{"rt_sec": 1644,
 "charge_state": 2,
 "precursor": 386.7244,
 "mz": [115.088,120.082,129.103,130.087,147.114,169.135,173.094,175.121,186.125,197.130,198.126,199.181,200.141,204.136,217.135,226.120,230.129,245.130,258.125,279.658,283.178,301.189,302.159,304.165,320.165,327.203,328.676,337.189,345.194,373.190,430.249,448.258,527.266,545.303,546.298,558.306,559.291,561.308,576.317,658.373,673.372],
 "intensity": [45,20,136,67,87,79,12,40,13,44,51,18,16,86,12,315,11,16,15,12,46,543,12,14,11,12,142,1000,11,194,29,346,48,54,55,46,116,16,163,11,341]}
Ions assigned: 147.114 is y1 +K; 204.136 is y2 +G; 301.189 is y3 +P; 448.258 is y4 +F; 576.317 is y5 +Q; 673.372 is y6 +P; 337.189 is y6^2+; 197.130 is b2 +VP; 129.103 is y1-18; 130.087 is y1-17; 186.125 is y2-18; 283.178 is y3-18; 430.249 is y4-18; 559.291 is y5-17; 328.676 is y6-17^2+; 169.135 is a2; 198.126 is internal PQ-28; 217.135 is internal FP-28; 226.120 is internal PQ; 245.130 is internal FP; 373.190 is internal PQF; 527.266 is internal PQFPG; 120.082 is F immonium
Ranked matches:
  VPQFPGK - 99%
PTMs: none | Formula: C37H57N9O9 | Share of listed intensity explained: 90% | Protein: FHF complex subunit HOOK-interacting protein 2B (FHIP2B, Q86V87)

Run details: Source species: Homo sapiens. Digestion protease: trypsin. Fragmentation method: HCD.